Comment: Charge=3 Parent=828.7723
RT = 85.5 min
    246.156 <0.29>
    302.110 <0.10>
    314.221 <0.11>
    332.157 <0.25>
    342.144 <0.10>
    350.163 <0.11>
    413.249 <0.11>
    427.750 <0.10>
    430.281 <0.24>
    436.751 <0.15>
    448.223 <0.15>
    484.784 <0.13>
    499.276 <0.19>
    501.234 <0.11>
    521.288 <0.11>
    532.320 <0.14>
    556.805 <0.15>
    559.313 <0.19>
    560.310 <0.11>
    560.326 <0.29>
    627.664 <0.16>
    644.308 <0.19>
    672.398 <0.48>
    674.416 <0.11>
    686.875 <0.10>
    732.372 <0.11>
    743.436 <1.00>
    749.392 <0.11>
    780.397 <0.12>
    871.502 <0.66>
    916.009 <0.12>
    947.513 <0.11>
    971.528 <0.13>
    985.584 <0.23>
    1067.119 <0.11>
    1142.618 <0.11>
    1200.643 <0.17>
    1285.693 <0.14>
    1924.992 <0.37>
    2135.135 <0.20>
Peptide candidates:
#1 TTFPLPLAEAASWDLQAIELAAR - 90%
PTMs: none; Elemental formula: C114H178N28O34; Monoisotopic mass: 2483.3060 Da; Precursor error: -4.4 ppm; Matched intensity: 54%; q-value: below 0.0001; Precursor neutral mass: 2483.295 Da
Assigned peaks:
y2: 246.156
y4: 430.281
y5: 559.313
y6: 672.398
y7: 743.436
y8: 871.502
y11: 1285.693
y12++: 686.875
y18: 1924.992
y20: 2135.135
b5: 560.310
y4-NH3: 413.249
y14-NH3++: 749.392
b3-H2O: 332.157

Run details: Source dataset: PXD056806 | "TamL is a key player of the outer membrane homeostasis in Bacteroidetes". Source organism: Flavobacterium johnsoniae. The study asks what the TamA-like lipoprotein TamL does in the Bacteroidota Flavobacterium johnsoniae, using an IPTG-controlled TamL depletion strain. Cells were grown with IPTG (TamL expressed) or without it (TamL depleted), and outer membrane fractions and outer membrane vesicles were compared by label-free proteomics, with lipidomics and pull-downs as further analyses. Conditions of this sample: medium: CYE medium. Digested with trypsin. Instrument: timsTOF Pro.